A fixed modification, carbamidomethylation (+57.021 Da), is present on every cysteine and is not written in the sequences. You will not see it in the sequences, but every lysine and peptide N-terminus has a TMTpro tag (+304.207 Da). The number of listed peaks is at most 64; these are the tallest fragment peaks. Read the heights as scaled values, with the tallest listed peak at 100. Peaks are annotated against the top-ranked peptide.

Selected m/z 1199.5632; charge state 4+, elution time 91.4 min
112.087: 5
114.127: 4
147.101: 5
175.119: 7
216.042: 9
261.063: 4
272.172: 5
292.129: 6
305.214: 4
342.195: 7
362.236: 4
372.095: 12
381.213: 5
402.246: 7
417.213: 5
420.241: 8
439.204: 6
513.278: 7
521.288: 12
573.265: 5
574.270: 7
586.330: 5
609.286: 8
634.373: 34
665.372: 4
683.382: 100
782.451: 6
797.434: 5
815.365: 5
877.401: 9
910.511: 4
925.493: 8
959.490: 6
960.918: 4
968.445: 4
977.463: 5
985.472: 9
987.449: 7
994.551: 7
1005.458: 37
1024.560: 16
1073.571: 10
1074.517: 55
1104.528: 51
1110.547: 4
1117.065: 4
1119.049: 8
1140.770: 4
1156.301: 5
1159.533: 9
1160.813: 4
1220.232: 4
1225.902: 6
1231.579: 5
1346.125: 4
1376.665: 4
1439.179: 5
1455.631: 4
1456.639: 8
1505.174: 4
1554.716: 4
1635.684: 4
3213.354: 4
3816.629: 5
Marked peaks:
  175.119 y(1)
  402.246 y(3)
  586.330 y(5)
  683.382 y(6)
  342.195 y(6)++
  782.451 y(7)
  910.511 y(8)
  1073.571 y(9)
  1119.049 y(20)++
  1439.179 y(25)++
  420.241 b(1)
  521.288 b(2)
  634.373 b(3)
  877.401 b(4)
  1005.458 b(5)
  1104.528 b(6)
  665.372 y(6)-H2O
  987.449 b(5)-H2O
  977.463 a(5)
  292.129 internal YQ
  372.095 internal Y[Phospho]Q
  381.213 internal VPPS
  573.265 internal PPSYQ
  112.087 imm. R-NH3
  216.042 imm. Y(ph)
  305.214 intact tag
Proposed peptide: DTIY[Phospho]QVPPSYQNQGIY[Phospho]QVPTGHGTQEQEVYQVPPSVQR (0.75) / DTIY[Phospho]QVPPSY[Phospho]QNQGIYQVPTGHGTQEQEVYQVPPSVQR (0.15)
Protein match: Enhancer of filamentation 1 (NEDD9, Q14511)
Organism: Homo sapiens

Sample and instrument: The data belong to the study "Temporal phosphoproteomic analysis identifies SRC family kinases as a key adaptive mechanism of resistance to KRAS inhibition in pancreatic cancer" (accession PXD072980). The material is from Homo sapiens. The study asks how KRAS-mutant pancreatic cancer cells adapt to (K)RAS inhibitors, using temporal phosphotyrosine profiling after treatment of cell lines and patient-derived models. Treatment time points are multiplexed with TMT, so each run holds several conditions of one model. Experimental condition: strain: SU.86.86; material: pancreatic cancer cells. Protein digestion was performed with trypsin. Instrument used: Orbitrap Exploris 480. Fragmentation used: HCD.